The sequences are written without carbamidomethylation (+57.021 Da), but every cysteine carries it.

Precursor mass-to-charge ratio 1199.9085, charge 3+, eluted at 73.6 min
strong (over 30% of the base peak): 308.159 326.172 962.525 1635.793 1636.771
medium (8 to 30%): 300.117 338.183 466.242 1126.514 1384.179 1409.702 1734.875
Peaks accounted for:
y2 +YR: 338.183
y3 +Q: 466.242
y7: 962.525
y11: 1409.702
y13 +PE: 1635.793
y14 +V: 1734.875
y23++: 1384.179
b3-H2O: 326.172
What it could be: {"ELTVTDATPDSLSLSWM[Oxidation]VPEGQFDHFLVQYR": "less likely", "ELTVTDATP[Oxidation]DSLSLSWMVPEGQFDHFLVQYR": "less likely", "ELTVTDATPDSLSLSW[Oxidation]MVPEGQFDHFLVQYR": "less likely"}
Measured neutral mass: 3596.704 Da

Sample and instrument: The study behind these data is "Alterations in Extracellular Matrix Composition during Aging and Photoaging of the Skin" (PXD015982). The biological source of the sample is Homo sapiens. Sample conditions: material: skin, inner arm (sun-protected). Digestion protease: trypsin. Instrument of acquisition: LTQ Orbitrap Velos.